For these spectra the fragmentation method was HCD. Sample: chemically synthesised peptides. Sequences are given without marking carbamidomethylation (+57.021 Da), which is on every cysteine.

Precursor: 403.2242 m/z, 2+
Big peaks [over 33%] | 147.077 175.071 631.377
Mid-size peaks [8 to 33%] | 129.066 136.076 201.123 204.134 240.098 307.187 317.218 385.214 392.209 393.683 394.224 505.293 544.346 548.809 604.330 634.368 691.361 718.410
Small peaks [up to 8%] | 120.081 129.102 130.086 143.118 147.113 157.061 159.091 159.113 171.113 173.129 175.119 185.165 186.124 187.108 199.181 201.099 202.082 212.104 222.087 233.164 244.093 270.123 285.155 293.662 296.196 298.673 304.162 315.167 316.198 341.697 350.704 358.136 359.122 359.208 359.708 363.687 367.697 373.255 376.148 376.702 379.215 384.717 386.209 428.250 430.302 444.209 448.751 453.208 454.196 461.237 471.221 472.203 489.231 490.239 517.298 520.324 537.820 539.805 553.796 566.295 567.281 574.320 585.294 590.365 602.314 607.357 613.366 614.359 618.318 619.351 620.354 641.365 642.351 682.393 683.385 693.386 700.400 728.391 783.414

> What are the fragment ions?
y1 +K = 147.11; y2 +G = 204.13; y3 +L = 317.22; y4 +I = 430.30; y5 +N = 544.35; y6 +S = 631.38; y7 +S = 718.41; y7²⁺ = 359.71; b2 +SS = 175.07; b4 +SN = 376.15; b5 +I = 489.23; b6 +L = 602.31; y1-H2O = 129.10; y1-NH3 = 130.09; y2-H2O = 186.12; y2-NH3 = 187.11; y6-H2O = 613.37; y6-H2O²⁺ = 307.19; y7-H2O = 700.40; y7-H2O²⁺ = 350.70; b2-H2O = 157.06; b3-H2O = 244.09; b4-H2O = 358.14; b4-NH3 = 359.12; b5-H2O = 471.22; b5-NH3 = 472.20; b6-NH3 = 585.29; a2 = 147.08; a5 = 461.24; a6 = 574.32; LG-CO internal = 143.12; LG internal = 171.11; SN internal = 202.08; SNI internal = 315.17; SNIL internal = 428.25

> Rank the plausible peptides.
1. SSSNILGK	0.99